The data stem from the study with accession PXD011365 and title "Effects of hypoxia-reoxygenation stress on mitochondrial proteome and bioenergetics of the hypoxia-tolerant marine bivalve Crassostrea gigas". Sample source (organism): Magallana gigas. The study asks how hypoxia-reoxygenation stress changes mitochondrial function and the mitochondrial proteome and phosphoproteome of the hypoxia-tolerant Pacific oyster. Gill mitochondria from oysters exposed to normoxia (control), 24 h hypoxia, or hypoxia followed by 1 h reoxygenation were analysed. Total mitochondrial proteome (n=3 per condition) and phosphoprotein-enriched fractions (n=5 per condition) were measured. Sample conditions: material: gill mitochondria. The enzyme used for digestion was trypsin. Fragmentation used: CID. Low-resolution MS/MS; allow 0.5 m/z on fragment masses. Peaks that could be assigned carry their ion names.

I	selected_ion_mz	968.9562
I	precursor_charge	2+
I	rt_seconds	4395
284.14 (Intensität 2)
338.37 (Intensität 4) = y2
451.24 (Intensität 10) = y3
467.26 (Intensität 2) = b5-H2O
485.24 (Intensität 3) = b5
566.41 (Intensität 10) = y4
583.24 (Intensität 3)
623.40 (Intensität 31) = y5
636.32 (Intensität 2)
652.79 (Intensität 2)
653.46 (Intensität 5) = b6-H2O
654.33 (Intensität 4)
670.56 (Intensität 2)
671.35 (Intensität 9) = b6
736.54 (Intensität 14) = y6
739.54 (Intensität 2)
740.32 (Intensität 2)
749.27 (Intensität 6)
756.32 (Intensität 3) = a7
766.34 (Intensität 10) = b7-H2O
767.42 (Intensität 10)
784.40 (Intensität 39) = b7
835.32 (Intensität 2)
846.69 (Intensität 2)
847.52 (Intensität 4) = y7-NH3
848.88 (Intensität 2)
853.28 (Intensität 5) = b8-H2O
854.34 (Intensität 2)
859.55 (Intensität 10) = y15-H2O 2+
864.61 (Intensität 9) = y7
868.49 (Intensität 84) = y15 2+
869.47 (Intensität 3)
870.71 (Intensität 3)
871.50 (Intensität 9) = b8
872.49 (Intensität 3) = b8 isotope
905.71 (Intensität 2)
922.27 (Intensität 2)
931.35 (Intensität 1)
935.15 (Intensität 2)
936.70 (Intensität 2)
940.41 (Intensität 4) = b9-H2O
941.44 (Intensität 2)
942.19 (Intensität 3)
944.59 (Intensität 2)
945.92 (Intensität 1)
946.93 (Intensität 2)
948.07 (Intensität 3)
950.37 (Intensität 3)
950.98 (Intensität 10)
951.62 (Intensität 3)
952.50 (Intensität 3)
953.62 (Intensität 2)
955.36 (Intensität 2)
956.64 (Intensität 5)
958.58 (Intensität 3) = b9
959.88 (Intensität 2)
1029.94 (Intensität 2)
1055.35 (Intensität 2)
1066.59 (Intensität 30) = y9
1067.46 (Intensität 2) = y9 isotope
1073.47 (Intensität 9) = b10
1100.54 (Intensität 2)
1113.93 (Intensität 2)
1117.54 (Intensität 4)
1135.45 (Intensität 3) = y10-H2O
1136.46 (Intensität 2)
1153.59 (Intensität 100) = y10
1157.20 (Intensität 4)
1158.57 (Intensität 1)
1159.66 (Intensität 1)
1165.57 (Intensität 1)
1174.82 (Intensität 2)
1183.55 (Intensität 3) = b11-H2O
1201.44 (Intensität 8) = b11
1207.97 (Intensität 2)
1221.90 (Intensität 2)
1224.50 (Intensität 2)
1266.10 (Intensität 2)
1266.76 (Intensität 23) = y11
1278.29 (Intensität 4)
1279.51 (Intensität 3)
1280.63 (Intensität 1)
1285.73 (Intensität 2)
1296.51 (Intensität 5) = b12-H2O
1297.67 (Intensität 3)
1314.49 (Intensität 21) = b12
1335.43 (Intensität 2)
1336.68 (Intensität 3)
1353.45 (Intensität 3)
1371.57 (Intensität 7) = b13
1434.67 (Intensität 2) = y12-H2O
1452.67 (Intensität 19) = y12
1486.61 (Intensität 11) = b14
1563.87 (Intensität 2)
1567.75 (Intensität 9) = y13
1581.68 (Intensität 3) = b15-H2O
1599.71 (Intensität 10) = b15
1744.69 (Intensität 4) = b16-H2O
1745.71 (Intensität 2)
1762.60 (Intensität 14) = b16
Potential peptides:
1) SNPADWISSDQLGDLYR, almost certain
PTMs: none | Formula: C84H125N23O30 | Calculated mass: 1935.8963 Da | Mass error: +0.8 ppm | Intensity explained: 78% | Backbone bonds with an ion: 14 of 16 | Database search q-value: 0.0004